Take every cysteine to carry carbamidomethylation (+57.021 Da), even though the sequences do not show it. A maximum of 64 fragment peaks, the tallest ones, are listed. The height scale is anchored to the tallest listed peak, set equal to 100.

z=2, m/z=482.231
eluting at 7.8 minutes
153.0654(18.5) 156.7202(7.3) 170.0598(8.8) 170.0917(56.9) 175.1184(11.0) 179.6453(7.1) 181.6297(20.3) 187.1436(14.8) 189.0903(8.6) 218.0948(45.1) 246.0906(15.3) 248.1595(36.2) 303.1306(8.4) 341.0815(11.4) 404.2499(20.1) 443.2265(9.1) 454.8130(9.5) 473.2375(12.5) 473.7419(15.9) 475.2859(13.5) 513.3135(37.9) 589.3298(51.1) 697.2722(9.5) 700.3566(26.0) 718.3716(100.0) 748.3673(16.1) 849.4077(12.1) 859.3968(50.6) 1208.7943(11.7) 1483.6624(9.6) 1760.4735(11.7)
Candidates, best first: {"NMENAGVTK": "99%"}
Modified residues: none; Formula: C38H66N12O15S; Calculated monoisotopic mass: 962.4491 Da; Explained intensity: 47%; Cleavages seen: 6 of 8; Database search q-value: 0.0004; Protein match: Sporulation protein RMD8 (RMD8, P43620); Protein's organism: Saccharomyces cerevisiae
Peak labels:
153.0654(18.5)(?) 156.7202(7.3)(?) 170.0598(8.8)(?) 170.0917(56.9)(?) 175.1184(11.0)(?) 179.6453(7.1)(?) 181.6297(20.3)(?) 187.1436(14.8)(?) 189.0903(8.6)(?) 218.0948(45.1)(a2) 246.0906(15.3)(b2) 248.1595(36.2)(y2) 303.1306(8.4)(?) 341.0815(11.4)(?) 404.2499(20.1)(y4) 443.2265(9.1)(?) 454.8130(9.5)(?) 473.2375(12.5)(?) 473.7419(15.9)(?) 475.2859(13.5)(y5) 513.3135(37.9)(?) 589.3298(51.1)(y6) 697.2722(9.5)(?) 700.3566(26.0)(y7-H2O) 718.3716(100.0)(y7) 748.3673(16.1)(?) 849.4077(12.1)(y8) 859.3968(50.6)(?) 1208.7943(11.7)(?) 1483.6624(9.6)(?) 1760.4735(11.7)(?)

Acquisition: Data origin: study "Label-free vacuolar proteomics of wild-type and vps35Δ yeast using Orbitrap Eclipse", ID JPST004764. Organism(s): Saccharomyces cerevisiae. Vacuole isolation from stationary-phase cells; digestion with the Preomics iST kit; label-free DDA on an Orbitrap Eclipse with FAIMS (-45/-65 V); Proteome Discoverer search against UniProt yeast, 1% FDR. Sample details: strain: BY4741; material: isolated vacuoles; genotype: vps35 deletion; time: stationary phase. Digest: trypsin. Run on Orbitrap Eclipse, fragmented with HCD.